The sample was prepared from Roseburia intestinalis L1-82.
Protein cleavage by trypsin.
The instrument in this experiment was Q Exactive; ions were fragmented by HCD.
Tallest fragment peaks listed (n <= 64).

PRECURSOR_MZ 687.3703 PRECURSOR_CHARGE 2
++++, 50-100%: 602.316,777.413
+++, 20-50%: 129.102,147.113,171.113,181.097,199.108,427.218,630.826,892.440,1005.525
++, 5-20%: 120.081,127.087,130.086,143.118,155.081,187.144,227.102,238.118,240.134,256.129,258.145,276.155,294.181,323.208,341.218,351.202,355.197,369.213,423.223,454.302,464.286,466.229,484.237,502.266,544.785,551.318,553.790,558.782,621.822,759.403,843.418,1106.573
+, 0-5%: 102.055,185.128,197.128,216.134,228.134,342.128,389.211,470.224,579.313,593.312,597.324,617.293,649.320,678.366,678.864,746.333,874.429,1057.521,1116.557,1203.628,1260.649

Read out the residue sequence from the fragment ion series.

At charge 2+, a precursor m/z of 687.3703 gives a neutral mass of 1372.726 Da.

Series: y; read from: C-terminus; start: water plus a proton (19.018):
y1 147.113: +128.095 = K
y2 276.155: +129.042 = E
y3 423.223: +147.068 = F
y4 551.318: +128.095 = K
y6 777.413: +226.095 = a gap that may be E + P (this step gives no order)
y7 892.440: +115.027 = D
y8 1005.525: +113.085 = L/I
y9 1106.573: +101.048 = T
y10 1203.628: +97.055 = P
y11 1260.649: +57.021 = G
From the last y ion to the whole peptide (MH+): 113.08 = L/I

Starting from a proton (1.007), the b series reads from the N-terminus:
b2 171.113: +170.106 = a gap that may be A + V, or G + L/I (this step gives no order)
b4 369.213: +198.100 = a gap that may be P + T (this step gives no order)
b6 597.324: +228.111 = a gap that may be D + L/I, or E + V, or M + P (this step gives no order)

These steps get as far as LGPTLD<226.095>KFEK, leaving the gaps open. L stands for leucine or isoleucine, which have the same mass.

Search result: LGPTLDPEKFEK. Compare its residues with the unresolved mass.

Gap 226.095 -> PE (226.095)
Peptide mass: 1372.724 Da (calculated).

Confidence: 99%
What each peak is: 102.055 (immonium E), 120.081 (immonium F), 127.087 (internal GP-CO), 129.102 (y1-H2O), 130.086 (y1-NH3), 143.118 (a2), 147.113 (y1), 155.081 (internal GP), 171.113 (b2), 181.097 (internal PT-H2O), 199.108 (internal PT), 227.102 (internal PE), 238.118 (internal GPT-H2O), 256.129 (internal GPT), 258.145 (y2-H2O), 276.155 (y2), 341.218 (a4), 342.128 (internal DPE), 351.202 (b4-H2O), 355.197 (internal PEK), 369.213 (b4), 389.211 (y6++), 423.223 (y3), 427.218 (internal PTLD), 464.286 (b5-H2O), 470.224 (internal DPEK), 502.266 (internal PEKF), 544.785 (y9-H2O++), 551.318 (y4), 553.790 (y9++), 579.313 (b6-H2O), 593.312 (y10-H2O++), 597.324 (b6), 602.316 (y10++), 621.822 (y11-H2O++), 630.826 (y11++), 678.366 (precursor-H2O++), 678.864 (precursor-H2O++ isotope), 759.403 (y6-H2O), 777.413 (y6), 874.429 (y7-H2O), 892.440 (y7), 1005.525 (y8), 1106.573 (y9), 1203.628 (y10), 1260.649 (y11)